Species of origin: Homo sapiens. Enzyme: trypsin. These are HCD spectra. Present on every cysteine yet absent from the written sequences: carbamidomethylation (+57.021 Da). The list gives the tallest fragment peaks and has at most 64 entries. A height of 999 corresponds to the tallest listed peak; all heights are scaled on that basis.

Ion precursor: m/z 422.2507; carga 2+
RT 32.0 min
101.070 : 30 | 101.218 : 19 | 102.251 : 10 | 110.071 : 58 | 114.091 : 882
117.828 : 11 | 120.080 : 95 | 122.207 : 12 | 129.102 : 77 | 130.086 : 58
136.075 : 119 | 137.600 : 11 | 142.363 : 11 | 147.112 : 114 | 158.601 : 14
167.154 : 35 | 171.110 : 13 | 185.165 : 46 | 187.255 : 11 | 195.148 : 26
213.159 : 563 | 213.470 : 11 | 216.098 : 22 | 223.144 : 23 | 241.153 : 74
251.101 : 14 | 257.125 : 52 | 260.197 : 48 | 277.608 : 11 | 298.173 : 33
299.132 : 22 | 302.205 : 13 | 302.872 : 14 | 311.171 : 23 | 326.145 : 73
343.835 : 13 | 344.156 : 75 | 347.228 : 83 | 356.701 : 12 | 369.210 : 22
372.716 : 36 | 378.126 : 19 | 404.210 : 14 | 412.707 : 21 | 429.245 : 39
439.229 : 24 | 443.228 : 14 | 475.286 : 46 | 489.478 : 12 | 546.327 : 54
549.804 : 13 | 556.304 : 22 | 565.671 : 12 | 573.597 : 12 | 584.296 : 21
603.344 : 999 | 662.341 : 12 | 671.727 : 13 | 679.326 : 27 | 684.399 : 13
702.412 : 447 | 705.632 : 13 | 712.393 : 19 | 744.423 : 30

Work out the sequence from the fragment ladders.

Precursor (2+) at m/z 422.2507: neutral mass 842.487 Da.

y fragments, read from the C-terminus, starting with one water and one proton (19.018):
y1 147.112: +128.094 = K
y2 260.197: +113.085 = L/I
y3 347.228: +87.031 = S
y4 475.286: +128.058 = Q
y5 546.327: +71.041 = A
y6 603.344: +57.017 = G
y7 702.412: +99.068 = V
Spacing between the final y ion and MH+: 141.08 = V with the terminal +42.01

The b ions, taken from the N-terminus, build up from a proton (1.007):
b ion 241.153: +240.146 = a gap (residues unknown)
b ion 298.173: +57.020 = G
b ion 369.210: +71.037 = A
b ion 584.296: +215.086 = a gap that fits N + T, or Q + S (order open)
From the end of the b ladder to the whole peptide (MH+, less water): 241.19 = a gap that fits K + L/I (order open)

Assigned peptide [+42.0106]-VVGAQSLK, theoretical mass 842.486 Da. Telling L from I takes more than these masses.

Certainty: almost certain
Identified fragments: 147.112 [y1]; 260.197 [y2]; 347.228 [y3]; 475.286 [y4]; 546.327 [y5]; 603.344 [y6]; 702.412 [y7]; 241.153 [b2]; 298.173 [b3]; 369.210 [b4]; 584.296 [b6]; 129.102 [y1-H2O]; 130.086 [y1-NH3]; 684.399 [y7-H2O]; 223.144 [b2-H2O]; 114.091 [a1]; 213.159 [a2]; 556.304 [a6]; 216.098 [int(QS)]; 257.125 [int(GAQ)]; 344.156 [int(GAQS)]; 101.070 [imm Q]